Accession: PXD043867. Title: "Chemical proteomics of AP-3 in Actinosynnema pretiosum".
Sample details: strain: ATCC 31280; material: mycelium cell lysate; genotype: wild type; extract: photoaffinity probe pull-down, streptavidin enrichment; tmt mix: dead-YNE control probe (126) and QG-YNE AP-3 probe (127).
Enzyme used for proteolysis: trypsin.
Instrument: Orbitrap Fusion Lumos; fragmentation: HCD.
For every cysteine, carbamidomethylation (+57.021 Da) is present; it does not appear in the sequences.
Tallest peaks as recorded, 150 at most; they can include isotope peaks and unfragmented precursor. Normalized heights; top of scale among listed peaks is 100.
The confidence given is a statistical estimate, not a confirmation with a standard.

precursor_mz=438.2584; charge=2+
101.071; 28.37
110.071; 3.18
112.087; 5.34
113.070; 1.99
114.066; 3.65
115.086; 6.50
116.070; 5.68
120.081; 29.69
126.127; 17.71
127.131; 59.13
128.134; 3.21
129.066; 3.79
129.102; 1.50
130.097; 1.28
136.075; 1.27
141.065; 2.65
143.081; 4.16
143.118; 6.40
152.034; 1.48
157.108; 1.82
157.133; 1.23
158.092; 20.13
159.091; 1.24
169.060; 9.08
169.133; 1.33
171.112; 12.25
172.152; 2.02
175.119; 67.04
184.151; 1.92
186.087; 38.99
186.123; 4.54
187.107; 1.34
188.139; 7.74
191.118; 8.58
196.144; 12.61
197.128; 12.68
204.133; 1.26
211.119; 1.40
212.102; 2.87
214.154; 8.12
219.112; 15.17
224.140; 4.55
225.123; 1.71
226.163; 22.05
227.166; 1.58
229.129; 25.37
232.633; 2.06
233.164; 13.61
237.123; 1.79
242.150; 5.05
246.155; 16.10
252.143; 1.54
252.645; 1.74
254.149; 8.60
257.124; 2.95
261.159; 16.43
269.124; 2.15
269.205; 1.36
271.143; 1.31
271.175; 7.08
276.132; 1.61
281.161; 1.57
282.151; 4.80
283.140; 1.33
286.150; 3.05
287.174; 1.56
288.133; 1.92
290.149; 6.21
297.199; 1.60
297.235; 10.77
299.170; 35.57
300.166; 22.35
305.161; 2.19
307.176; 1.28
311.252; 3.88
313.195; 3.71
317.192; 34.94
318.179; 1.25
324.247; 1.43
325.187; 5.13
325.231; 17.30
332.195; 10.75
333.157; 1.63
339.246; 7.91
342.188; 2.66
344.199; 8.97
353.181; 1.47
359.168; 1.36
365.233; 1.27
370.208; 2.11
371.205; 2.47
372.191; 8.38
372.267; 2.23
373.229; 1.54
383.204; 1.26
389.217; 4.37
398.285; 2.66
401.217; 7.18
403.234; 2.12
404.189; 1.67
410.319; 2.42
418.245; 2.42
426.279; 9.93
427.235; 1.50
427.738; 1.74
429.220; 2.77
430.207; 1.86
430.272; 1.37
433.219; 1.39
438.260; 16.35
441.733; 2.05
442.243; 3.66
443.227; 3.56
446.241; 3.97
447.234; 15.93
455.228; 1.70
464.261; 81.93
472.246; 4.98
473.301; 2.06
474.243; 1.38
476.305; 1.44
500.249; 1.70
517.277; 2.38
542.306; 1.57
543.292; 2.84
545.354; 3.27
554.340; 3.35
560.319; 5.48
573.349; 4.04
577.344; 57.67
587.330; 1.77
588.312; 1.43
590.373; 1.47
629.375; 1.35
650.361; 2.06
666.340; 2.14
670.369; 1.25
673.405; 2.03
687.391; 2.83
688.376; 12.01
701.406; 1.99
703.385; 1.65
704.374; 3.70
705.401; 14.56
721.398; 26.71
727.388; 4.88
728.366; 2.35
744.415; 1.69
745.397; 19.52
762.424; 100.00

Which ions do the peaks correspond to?
175.119 y1+; 246.155 y2+; 317.192 y3+; 464.261 y4+; 232.633 y4++; 577.344 y5+; 705.401 y6+; 762.424 y7+; 171.112 b2+; 299.170 b3+; 157.108 y1-H2O+; 158.092 y1-NH3+; 229.129 y2-NH3+; 300.166 y3-NH3+; 447.234 y4-NH3+; 560.319 y5-NH3+; 688.376 y6-NH3+; 745.397 y7-NH3+; 281.161 b3-H2O+; 143.118 a2+; 271.175 a3+; 438.260 precursor++; 115.086 int(AA-CO); 143.081 int(AA); 186.087 int(GQ); 191.118 int(FA-CO); 214.154 int(QL-CO); 219.112 int(FA); 233.164 int(LF-CO); 242.150 int(QL); 261.159 int(LF); 290.149 int(FAA); 332.195 int(LFA); 389.217 int(QLF); 403.234 int(LFAA); 446.241 int(GQLF); 101.071 Imm-Q; 112.087 Imm-R-NH3; 120.081 Imm-F

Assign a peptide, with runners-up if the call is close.
IGQLFAAR
Conf.: 0.99

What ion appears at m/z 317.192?
m/z 317.192 is assigned as y3+, that is, the last 3 residues (AAR), charge 1+.

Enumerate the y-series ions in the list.
y1, y2, y3, y4, y5, y6 and y7.

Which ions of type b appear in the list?
b2 and b3.